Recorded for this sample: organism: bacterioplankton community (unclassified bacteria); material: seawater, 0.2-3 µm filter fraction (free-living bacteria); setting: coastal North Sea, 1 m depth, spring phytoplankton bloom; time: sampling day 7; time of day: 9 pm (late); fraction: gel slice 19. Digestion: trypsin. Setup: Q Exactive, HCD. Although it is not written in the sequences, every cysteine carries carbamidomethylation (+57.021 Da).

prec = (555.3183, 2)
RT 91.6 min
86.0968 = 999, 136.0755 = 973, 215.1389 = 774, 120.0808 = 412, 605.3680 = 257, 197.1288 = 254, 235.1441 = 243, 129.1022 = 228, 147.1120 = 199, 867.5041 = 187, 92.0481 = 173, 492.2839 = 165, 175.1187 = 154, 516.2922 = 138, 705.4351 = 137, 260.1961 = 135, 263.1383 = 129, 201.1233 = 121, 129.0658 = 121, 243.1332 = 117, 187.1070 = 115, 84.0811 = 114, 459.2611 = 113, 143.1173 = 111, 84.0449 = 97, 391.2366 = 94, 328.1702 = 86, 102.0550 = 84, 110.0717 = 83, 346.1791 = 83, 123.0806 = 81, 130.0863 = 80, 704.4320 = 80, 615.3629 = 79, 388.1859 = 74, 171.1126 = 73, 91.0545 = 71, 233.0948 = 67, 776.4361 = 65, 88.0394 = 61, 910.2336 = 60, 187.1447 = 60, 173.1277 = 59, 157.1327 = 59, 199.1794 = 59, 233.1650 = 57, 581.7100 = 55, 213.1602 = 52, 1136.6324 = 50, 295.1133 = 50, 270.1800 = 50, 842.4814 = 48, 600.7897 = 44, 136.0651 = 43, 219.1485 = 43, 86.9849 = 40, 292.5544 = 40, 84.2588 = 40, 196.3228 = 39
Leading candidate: EIYVITMIK
Est. probability: 99%
Molecular formula: C52H88N10O14S
Monoisotopic mass: 1108.6202 Da
Mass error: +1.6 ppm
Backbone bonds with an ion: 7 of 8
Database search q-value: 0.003
Residues the ladder does not order: E1-I2
Peak labels: 84.04 (Imm-E-H2O), 84.08 (Imm-K-NH3), 86.10 (Imm-L/I), 102.06 (a1), 129.10 (y1-H2O), 130.09 (y1-NH3), 136.08 (Imm-Y), 147.11 (y1), 213.16 (int VI), 215.14 (a2), 233.09 (int TM), 235.14 (int YV-CO), 243.13 (b2), 260.20 (y2), 263.14 (int YV), 328.17 (int ITM-H2O), 346.18 (int ITM), 388.19 (b3-H2O), 391.24 (y3), 459.26 (int ITMI), 492.28 (y4), 605.37 (y5), 704.43 (y6), 867.50 (y7)